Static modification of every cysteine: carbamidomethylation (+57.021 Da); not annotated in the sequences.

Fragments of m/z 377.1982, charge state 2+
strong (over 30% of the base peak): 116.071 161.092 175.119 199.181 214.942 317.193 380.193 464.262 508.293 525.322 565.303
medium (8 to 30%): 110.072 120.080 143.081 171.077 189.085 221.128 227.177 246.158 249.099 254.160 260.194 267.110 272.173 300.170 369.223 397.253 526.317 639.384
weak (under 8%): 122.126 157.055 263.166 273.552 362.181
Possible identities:
* STTFAAR, very strong, 99%
Formula: C32H52N10O11 | Error: +0.2 ppm | Cleavages seen: 5 of 6 | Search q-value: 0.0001 | Protein: Nucleoid-associated protein EspR (espR, P9WJB7) | Taxon: Mycobacterium tuberculosis | Observed mass: 752.382 Da
Explained peaks: Imm-F (120.080), a2 (161.092), b2-18 (171.077), y1 (175.119), b2 (189.085), y2 (246.158), y3-17 (300.170), y3 (317.193), y4 (464.262), y5 (565.303)

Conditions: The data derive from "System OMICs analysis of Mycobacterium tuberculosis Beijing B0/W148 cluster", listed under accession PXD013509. Origin (species): Mycobacterium tuberculosis. Experimental condition: material: cells; medium: Middlebrook 7H9 with OADC; extract: whole-cell lysate, in-gel trypsin digest. Enzymatic digestion was performed using trypsin. Note that the instrument was Q Exactive.